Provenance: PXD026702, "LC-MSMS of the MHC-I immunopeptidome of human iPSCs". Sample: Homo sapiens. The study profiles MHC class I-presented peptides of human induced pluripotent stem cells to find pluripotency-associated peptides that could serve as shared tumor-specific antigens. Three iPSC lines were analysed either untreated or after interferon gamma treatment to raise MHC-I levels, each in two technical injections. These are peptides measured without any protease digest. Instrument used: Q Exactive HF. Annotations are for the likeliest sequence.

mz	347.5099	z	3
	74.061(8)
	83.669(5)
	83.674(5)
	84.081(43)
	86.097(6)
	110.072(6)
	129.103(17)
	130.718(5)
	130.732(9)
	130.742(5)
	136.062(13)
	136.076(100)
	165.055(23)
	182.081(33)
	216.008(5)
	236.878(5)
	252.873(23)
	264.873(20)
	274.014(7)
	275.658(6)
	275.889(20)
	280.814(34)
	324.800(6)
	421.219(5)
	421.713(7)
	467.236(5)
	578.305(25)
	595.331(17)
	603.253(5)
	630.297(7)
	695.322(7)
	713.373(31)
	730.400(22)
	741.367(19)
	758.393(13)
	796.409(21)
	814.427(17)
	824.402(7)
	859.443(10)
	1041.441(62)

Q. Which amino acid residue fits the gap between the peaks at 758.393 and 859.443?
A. Spacing 101.050 -> threonine (T), residue mass 101.048.

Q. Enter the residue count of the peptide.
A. 9 amino acid residues.

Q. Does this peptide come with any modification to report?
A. No, none to report.

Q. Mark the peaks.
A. [(182.081, "y1+ +Y"), (129.103, "b2++ +KK"), (595.331, "b6+"), (758.393, "b7+ +Y"), (859.443, "b8+ +T"), (578.305, "b6-NH3+"), (741.367, "b7-NH3+"), (421.219, "b8-H2O++"), (421.713, "b8-NH3++"), (730.400, "a7+"), (74.061, "imm(T)"), (84.081, "imm(K-NH3)"), (110.072, "imm(H)"), (136.076, "imm(Y)")]

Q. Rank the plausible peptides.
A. KKSGGHYTY
Estimated confidence: very high, 98%

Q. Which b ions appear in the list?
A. b2, b6, b7 and b8.

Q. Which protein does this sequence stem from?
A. Cystine/glutamate transporter (SLC7A11, Q9UPY5), residues 105 to 113.

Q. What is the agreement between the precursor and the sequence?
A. Since the calculated m/z is 347.5102, the error works out to -0.8 ppm.